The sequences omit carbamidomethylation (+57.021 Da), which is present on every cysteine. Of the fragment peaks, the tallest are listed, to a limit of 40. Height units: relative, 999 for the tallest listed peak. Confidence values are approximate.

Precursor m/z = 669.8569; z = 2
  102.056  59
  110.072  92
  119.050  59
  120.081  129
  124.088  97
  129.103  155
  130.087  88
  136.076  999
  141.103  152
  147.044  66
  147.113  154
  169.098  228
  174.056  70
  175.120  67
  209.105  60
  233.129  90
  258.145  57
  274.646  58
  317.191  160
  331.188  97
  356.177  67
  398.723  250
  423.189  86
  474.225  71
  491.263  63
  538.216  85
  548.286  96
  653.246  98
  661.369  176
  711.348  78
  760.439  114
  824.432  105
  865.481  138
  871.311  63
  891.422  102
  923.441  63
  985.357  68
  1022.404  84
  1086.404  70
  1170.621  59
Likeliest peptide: PAFGTPLEEHLK [75%] or something else [25%]
Peak annotations:
* 102.056 = immonium E
* 110.072 = immonium H
* 120.081 = immonium F
* 129.103 = y1-H2O
* 130.087 = y1-NH3
* 141.103 = a2
* 147.113 = y1
* 169.098 = b2
* 865.481 = y7
* 1170.621 = y10

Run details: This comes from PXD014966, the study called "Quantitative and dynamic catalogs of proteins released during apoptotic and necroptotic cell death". The sample was taken from Homo sapiens. Sample details: time: 7 h; method: label-free. Digest: trypsin. Fragmentation mode: HCD.